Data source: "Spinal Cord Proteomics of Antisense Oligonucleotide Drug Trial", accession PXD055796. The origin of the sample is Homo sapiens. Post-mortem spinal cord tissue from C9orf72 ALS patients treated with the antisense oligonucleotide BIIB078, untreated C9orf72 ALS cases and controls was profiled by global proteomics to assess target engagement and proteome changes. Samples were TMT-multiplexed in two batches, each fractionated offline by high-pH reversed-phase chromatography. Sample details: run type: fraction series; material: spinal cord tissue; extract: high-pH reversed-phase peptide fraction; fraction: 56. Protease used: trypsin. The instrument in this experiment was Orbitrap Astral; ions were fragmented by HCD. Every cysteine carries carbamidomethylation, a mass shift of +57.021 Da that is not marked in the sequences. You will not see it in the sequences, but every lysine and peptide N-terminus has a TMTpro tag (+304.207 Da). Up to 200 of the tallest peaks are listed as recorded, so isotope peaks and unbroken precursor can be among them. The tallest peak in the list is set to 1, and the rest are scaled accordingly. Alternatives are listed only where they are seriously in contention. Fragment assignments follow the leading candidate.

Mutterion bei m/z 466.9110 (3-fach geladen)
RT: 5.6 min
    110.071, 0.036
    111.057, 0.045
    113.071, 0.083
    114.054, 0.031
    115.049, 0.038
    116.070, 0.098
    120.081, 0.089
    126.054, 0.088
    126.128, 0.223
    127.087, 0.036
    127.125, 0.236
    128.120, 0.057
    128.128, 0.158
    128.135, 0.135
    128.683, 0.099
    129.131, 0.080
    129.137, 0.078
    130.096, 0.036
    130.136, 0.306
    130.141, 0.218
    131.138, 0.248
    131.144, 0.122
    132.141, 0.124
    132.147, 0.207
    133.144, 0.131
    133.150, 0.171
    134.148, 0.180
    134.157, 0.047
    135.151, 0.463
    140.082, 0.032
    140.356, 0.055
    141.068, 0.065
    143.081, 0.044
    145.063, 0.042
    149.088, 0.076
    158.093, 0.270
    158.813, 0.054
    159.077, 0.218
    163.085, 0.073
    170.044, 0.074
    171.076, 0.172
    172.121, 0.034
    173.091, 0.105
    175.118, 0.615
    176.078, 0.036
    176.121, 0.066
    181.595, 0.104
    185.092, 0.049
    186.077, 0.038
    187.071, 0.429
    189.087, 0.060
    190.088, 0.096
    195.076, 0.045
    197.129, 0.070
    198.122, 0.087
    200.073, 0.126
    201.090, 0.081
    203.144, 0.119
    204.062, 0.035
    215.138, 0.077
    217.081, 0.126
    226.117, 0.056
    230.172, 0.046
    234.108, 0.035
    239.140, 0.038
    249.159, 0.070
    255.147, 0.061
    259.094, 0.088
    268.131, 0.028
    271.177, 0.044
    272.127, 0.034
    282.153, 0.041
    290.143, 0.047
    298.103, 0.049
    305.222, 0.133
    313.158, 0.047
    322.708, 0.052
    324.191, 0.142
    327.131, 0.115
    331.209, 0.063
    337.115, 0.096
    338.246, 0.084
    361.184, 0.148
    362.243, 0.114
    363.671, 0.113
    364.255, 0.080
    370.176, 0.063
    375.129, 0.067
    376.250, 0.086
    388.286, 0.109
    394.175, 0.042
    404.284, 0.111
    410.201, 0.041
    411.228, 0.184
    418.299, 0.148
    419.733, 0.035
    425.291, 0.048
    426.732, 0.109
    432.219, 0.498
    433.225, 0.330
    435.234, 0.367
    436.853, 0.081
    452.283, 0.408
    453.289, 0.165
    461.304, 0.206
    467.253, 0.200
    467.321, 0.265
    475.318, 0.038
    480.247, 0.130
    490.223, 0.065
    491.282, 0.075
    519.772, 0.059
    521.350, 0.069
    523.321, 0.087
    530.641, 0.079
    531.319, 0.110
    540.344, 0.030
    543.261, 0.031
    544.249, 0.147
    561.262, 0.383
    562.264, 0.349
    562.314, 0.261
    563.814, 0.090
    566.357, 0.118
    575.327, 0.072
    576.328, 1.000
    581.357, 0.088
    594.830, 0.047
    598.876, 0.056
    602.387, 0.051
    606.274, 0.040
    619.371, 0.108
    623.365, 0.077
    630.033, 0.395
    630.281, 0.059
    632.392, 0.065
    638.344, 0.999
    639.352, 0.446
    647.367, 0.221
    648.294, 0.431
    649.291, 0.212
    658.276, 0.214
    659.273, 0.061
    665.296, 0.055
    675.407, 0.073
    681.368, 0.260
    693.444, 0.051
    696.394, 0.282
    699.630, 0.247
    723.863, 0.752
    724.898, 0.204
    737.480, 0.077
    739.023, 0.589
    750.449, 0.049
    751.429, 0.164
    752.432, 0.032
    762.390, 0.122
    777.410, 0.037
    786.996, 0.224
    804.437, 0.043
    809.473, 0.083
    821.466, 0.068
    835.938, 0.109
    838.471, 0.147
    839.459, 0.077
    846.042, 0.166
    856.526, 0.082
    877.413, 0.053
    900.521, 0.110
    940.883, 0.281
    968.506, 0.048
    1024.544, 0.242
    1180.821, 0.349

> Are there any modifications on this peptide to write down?
Yes, report deamidation on N9.

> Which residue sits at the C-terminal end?
Arginine [R].

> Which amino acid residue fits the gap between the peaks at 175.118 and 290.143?
The match is asparagine (N) with deamidation: gap 115.025, residue mass 115.027.

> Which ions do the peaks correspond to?
638.344: b3; 175.118: y1; 432.219: y4; 135.151: tag reporter; 639.352: b3 M+1; 648.294: y6; 452.283: b1; 561.262: y5; 130.136: tag reporter; 158.093: y1-NH3; 131.138: tag reporter; 127.125: tag reporter; 126.128: tag reporter; 130.141: tag reporter; 649.291: y6 M+1; 132.147: tag reporter; 134.148: tag reporter; 133.150: tag reporter; 453.289: b1 M+1; 751.429: b4; 128.128: tag reporter; 361.184: y3; 838.471: b5; 128.135: tag reporter; 133.144: tag reporter; 132.141: tag reporter; 131.144: tag reporter; 120.081: imm. F; 523.321: b2; 129.131: tag reporter; 129.137: tag reporter; 176.121: y1 M+1; 630.281: y6-H2O; 290.143: y2; 134.157: tag reporter; 272.127: y5-H2O^2; 752.432: b4 M+1

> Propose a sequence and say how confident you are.
FADLSEAAN(+0.98)R
P(correct): 98%

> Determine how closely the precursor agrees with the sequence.
The calculated m/z comes out at 466.9110, for an error of 0.0 ppm.